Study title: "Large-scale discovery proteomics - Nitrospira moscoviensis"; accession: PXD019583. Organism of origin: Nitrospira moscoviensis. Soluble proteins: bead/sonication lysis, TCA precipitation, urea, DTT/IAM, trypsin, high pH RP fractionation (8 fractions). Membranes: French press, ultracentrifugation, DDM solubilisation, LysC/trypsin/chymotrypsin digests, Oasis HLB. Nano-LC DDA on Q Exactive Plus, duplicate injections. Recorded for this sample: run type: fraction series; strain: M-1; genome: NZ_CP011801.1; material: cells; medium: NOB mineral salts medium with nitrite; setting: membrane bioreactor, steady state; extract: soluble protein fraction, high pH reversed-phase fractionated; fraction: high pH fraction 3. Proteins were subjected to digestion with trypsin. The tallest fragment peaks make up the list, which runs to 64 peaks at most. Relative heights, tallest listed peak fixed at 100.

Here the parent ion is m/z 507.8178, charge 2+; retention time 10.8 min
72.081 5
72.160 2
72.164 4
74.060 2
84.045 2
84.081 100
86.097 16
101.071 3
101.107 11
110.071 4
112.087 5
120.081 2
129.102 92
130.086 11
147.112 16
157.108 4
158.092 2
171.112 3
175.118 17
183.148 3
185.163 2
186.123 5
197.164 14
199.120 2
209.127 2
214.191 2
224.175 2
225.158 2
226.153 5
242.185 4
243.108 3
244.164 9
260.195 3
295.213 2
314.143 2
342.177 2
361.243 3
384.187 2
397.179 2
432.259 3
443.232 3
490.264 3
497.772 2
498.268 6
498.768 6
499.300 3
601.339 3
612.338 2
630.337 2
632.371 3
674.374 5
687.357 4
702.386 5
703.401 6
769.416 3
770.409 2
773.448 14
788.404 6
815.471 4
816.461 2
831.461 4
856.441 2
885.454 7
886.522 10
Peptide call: KIVNQATLK
Confidence: 99%
Modified residues: none
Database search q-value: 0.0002
From protein: gamma-glutamyl-gamma-aminobutyrate hydrolase (NITMOv2_0185, A0A0K2G6R9)
Protein positions: 167-175
Taxon: Nitrospira moscoviensis
Precursor neutral mass: 1013.621 Da
Order taken from the database: K1-I2, N4-A6
Peak identities: 84.081 is immonium K-NH3; 129.102 is y1-H2O+; 86.097 is immonium L/I; 147.112 is y1+; 773.448 is y7+; 130.086 is y1-NH3+; 101.107 is a1+; 72.081 is immonium V; 674.374 is y6+; 242.185 is b2+; 361.243 is y3+; 260.195 is y2+; 499.300 is prec-NH3++; 101.071 is immonium Q; 342.177 is internal-VNQ; 74.060 is immonium T; 224.175 is b2-H2O+; 84.045 is immonium Q-NH3; 314.143 is internal-NQA; 225.158 is b2-NH3+; 214.191 is a2+
Likely also present: KPTGPMAGVR/2 at m/z 507.28, with 175.118 is y1+; 226.153 is b2+; 630.337 is y6+; 687.357 is y7+; 788.404 is y8+; 885.454 is y9+